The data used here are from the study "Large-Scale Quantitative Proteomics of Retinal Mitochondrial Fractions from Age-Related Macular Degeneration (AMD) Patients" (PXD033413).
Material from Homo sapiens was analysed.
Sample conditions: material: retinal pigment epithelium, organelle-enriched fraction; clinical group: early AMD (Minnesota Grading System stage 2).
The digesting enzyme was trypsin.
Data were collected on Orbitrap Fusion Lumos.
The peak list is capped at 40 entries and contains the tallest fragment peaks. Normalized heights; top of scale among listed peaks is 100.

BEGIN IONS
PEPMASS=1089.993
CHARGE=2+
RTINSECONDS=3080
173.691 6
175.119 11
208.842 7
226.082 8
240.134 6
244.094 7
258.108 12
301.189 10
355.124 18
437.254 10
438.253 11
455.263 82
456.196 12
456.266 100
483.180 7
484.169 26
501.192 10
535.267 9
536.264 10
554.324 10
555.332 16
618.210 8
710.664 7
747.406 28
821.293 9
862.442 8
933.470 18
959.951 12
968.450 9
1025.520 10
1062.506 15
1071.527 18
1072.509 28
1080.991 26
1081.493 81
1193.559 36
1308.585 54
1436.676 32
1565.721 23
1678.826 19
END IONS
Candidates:
1. QDQELEKDMEADQTTLER, probability 99%
PTMs: none | Molecular formula: C87H143N25O38S | Theoretical neutral mass: 2177.9747 Da | Share of listed intensity explained: 55% | Bond coverage: 11 of 17 | Source protein: ATP-binding cassette sub-family C member 9 (ABCC9, O60706) | Taxon: Homo sapiens | Stretches of unproven order: Q1-D2, Q3-E4, Q13-E17
Fragment annotation:
- y1, 175.119
- y6, 747.406
- y7, 862.442
- y8, 933.470
- y9, 1062.506
- y10, 1193.559
- y11, 1308.585
- y12, 1436.676
- y13, 1565.721
- y14, 1678.826
- y16 2+, 968.450
- b2, 244.094
- b4, 501.192
- y16-NH3 2+, 959.951
- b2-H2O, 226.082
- b3-NH3, 355.124
- b4-H2O, 483.180
- b4-NH3, 484.169
- precursor-H2O 2+, 1080.991
- precursor-NH3 2+, 1081.493
- int(QE), 258.108